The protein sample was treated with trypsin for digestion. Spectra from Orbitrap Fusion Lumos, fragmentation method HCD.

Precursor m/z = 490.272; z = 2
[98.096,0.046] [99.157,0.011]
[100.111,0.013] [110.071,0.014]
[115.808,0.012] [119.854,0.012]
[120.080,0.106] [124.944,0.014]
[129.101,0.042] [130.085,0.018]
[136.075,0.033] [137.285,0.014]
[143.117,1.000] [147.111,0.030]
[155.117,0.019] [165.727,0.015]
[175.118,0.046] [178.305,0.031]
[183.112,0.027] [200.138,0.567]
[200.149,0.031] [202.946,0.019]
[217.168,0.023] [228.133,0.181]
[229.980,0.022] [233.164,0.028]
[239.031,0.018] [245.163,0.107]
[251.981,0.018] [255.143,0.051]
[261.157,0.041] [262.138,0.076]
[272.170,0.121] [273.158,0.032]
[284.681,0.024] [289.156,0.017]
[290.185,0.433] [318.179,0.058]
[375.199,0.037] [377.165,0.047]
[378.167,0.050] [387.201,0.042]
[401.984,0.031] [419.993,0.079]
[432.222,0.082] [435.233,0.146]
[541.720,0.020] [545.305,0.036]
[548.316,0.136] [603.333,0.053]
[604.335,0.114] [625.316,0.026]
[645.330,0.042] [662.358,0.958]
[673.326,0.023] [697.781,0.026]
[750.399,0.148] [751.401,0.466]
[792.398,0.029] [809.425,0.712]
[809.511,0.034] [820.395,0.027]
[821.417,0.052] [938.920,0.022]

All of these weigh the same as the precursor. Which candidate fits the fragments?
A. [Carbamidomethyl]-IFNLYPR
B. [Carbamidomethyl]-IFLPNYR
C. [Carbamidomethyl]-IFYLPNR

Answer A: [Carbamidomethyl]-IFNLYPR. Matched b and y ions per candidate: 9 for A, 4 for B and 5 for C.

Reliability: 85%
Identified fragments: 175.118 -> y1; 272.170 -> y2; 435.233 -> y3; 548.316 -> y4; 662.358 -> y5; 809.425 -> y6; 318.179 -> b2; 432.222 -> b3; 545.305 -> b4; 255.143 -> y2-17; 645.330 -> y5-17; 792.398 -> y6-17; 143.117 -> a1; 290.185 -> a2; 200.138 -> internal NL-28; 228.133 -> internal NL; 375.199 -> internal FNL; 120.080 -> Imm-F; 136.075 -> Imm-Y